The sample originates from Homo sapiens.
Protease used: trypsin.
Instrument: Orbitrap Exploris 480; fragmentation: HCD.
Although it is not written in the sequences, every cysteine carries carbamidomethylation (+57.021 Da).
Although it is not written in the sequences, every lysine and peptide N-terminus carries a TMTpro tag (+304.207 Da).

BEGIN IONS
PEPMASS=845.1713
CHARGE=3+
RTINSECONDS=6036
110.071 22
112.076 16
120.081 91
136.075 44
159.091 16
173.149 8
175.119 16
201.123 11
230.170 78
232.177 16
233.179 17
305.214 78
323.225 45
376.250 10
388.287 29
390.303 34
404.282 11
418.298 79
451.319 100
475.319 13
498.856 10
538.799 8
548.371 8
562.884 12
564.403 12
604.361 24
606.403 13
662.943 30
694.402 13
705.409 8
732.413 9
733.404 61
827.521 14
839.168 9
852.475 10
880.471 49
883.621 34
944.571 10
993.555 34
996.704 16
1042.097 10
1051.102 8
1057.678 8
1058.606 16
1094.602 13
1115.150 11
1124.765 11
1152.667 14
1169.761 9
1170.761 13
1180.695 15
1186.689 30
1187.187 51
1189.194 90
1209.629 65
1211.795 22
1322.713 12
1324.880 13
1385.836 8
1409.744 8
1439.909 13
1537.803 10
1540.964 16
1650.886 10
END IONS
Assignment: IGEEFLTDLSQLKK - 0.99
Chemical formula: C97[13C]21H196N20[15N]6O33
Calculated monoisotopic mass: 2532.4985 Da
Bonds covered: 13 of 13
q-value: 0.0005
From protein: Glycogen phosphorylase, brain form (PYGB, P11216)
Species: Homo sapiens
Neutral mass: 2532.492 Da
Order not fixed by the main ion series: none
Peak annotations: 120.081: imm F; 201.123: LS internal; 305.214: whole tag; 390.303: a1; 418.298: b1; 451.319: y1; 475.319: b2; 498.856: y3^2; 562.884: y4^2; 604.361: b3; 606.403: y5^2; 662.943: y6^2; 705.409: a4; 733.404: b4; 827.521: y9^2; 839.168: parent-H2O^3; 852.475: a5; 880.471: b5; 883.621: y2; 993.555: b6; 996.704: y3; 1042.097: b13^2; 1058.606: y13^2; 1094.602: b7; 1124.765: y4; 1209.629: b8; 1211.795: y5; 1322.713: b9; 1324.880: y6; 1409.744: b10; 1439.909: y7; 1537.803: b11; 1540.964: y8; 1650.886: b12